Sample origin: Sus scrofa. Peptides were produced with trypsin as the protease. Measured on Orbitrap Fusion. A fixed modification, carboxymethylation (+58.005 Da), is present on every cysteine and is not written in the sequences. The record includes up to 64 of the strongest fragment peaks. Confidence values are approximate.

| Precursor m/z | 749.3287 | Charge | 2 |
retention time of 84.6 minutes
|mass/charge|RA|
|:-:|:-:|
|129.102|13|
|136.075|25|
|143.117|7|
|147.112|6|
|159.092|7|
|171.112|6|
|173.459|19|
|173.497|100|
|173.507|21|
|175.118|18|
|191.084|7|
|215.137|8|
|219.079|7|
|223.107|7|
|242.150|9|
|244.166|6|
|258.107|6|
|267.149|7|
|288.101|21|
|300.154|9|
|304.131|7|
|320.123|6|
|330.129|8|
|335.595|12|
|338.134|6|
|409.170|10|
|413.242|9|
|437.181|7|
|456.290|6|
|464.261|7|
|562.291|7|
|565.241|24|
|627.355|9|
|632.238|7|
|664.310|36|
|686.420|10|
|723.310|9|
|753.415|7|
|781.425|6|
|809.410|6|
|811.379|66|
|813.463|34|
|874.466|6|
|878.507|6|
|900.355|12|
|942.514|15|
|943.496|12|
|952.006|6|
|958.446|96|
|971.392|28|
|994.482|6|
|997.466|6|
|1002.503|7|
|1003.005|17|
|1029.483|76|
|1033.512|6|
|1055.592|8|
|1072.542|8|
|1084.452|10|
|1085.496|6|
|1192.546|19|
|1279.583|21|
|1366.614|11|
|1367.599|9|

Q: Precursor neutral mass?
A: (m/z − 1.00728) × 2 = 1496.643 Da.

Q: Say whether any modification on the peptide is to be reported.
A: No, there is none to report.

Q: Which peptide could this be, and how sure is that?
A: {"MSSYAFFVQTCR": 0.99}

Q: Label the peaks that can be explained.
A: 175.118 -> y1; 437.181 -> y3; 565.241 -> y4; 664.310 -> y5; 811.379 -> y6; 958.446 -> y7; 1029.483 -> y8; 1192.546 -> y9; 1279.583 -> y10; 1366.614 -> y11; 219.079 -> b2; 288.101 -> b3-H2O; 191.084 -> a2; 320.123 -> SSY-H2O internal; 338.134 -> SSY internal; 409.170 -> SSYA internal; 136.075 -> immonium Y